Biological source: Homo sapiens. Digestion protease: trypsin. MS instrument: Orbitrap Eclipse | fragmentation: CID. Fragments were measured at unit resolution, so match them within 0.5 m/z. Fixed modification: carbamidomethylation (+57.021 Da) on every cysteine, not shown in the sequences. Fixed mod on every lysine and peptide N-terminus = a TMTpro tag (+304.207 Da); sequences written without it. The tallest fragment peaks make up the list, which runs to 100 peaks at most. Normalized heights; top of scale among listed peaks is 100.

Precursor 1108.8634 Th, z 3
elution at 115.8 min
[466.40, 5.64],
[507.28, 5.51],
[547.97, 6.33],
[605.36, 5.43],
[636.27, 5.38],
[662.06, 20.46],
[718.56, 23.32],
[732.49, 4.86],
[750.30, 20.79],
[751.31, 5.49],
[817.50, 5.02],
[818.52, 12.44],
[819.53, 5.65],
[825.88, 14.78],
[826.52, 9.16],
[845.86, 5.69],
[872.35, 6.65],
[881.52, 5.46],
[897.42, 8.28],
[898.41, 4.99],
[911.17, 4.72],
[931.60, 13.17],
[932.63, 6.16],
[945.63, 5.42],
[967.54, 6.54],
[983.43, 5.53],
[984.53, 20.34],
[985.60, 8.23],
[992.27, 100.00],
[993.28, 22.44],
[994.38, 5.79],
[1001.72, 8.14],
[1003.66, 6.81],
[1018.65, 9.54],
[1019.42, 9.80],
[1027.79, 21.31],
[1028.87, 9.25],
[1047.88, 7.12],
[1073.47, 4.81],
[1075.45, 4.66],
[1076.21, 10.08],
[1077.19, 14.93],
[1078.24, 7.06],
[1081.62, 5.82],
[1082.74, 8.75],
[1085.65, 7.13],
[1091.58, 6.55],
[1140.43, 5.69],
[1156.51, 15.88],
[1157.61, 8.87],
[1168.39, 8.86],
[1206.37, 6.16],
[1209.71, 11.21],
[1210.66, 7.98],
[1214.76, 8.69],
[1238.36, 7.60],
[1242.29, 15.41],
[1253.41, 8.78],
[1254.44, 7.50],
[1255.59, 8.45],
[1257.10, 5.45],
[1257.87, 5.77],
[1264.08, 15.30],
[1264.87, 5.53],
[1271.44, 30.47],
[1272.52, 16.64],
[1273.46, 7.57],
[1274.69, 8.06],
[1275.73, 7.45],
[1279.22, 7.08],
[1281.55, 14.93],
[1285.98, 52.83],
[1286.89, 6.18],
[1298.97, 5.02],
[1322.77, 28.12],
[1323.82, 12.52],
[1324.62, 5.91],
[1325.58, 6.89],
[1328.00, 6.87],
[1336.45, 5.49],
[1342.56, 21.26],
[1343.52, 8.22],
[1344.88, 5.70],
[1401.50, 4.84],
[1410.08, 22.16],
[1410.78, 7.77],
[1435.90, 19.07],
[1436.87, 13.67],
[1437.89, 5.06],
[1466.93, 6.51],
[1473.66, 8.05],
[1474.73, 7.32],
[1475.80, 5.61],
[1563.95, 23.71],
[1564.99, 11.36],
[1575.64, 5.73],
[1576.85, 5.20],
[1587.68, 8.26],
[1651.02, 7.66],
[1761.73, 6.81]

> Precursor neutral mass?
The value is 3323.568 Da, the product of (m/z − 1.00728) and 3.

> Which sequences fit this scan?
LLASEIYDILQSSNMADGDSFNEMNSR
How sure: firm

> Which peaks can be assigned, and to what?
y4 = 507.28, y5 = 636.27, b9(2+) = 662.06, b10(2+) = 718.56, y6 = 750.30, y6+i = 751.31, b5 = 818.52, b5+i = 819.53, y16(2+) = 881.52, y7 = 897.42, y7+i = 898.41, b6 = 931.60, b6+i = 932.63, y17(2+) = 945.63, y8 = 984.53, y8+i = 985.60, b15(2+) = 992.27, b16-H2O(2+) = 1018.65, b16(2+) = 1027.79, b17-H2O(2+) = 1076.21, y10 = 1156.51, y10+i = 1157.61, b8 = 1209.71, b8+i = 1210.66, b20(2+) = 1214.76, y11 = 1271.44, y11+i = 1272.52, b21-H2O(2+) = 1279.22, b9 = 1322.77, b9+i = 1323.82, y12-NH3 = 1325.58, y12 = 1342.56, y12+i = 1343.52, b23(2+) = 1410.08, b10 = 1435.90, b10+i = 1436.87, y13 = 1473.66, y13+i = 1474.73, b11 = 1563.95, b11+i = 1564.99, y14 = 1587.68, b12 = 1651.02, y16 = 1761.73

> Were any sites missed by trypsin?
Missed cleavages: none.

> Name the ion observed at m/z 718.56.
Ion: b10(2+). m/z: 718.56. Corresponds to the first 10 residues (LLASEIYDIL), charge 2+.

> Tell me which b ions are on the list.
b5, b6, b8, b9, b10, b11, b12, b15, b16, b20 and b23.